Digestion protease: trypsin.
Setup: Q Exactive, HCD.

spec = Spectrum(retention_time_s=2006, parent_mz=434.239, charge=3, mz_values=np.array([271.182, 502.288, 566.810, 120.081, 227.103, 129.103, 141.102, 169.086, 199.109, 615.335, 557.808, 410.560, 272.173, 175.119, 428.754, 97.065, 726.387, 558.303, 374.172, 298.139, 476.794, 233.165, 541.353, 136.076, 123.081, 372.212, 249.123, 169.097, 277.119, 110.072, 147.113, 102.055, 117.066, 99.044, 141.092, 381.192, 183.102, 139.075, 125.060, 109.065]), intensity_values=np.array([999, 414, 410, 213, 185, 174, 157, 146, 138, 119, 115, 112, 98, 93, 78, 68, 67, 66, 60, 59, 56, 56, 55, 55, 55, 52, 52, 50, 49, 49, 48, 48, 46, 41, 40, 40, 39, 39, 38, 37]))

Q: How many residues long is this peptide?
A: Peptide length = 11 residues.

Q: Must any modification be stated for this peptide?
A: None to report.

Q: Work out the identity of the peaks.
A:
102.055 immonium E
120.081 immonium F
141.102 a2
169.097 b2
175.119 y1
199.109 int(PE-CO)
227.103 int(PE)
249.123 int(EF-CO)
271.182 y4++
272.173 y2
277.119 int(EF)
298.139 b3
372.212 y6++
374.172 int(PEF)
410.560 y10+++
428.754 y7++
502.288 y8++
541.353 y4
557.808 y9-H2O++
566.810 y9++
615.335 y10++
726.387 y6-NH3

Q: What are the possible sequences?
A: APEFLSDIRPR
Confidence in the match: firm, 99%